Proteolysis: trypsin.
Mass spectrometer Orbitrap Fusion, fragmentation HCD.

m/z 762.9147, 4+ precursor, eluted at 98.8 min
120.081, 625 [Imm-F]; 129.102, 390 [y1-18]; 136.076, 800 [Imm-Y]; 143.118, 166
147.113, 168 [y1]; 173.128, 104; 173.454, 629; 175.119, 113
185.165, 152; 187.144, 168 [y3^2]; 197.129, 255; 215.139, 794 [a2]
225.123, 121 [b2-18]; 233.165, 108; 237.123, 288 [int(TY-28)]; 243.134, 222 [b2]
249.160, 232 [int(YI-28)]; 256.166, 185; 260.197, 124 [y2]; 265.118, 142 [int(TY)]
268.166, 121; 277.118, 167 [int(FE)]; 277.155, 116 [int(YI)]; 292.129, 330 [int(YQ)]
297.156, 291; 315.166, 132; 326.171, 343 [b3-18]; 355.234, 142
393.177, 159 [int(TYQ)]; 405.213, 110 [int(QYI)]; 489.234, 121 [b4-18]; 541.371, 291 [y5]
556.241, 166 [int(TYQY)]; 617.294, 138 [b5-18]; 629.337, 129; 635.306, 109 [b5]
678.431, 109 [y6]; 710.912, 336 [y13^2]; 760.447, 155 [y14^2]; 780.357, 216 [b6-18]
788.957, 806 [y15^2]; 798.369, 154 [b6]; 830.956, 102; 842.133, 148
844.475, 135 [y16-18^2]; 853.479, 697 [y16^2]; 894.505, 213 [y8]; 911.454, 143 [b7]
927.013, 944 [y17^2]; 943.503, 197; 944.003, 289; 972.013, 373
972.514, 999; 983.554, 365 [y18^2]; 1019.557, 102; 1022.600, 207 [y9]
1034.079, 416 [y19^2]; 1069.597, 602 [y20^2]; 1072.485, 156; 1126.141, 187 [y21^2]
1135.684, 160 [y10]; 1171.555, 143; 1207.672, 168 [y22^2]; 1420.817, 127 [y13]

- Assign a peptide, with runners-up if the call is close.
  EITYQYIATLFEGVGEVLKSEHPALLK (prob. 0.99)

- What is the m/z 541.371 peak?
  The ion y5 gives the peak at m/z 541.371; it corresponds to the last 5 residues (PALLK), charge 1+.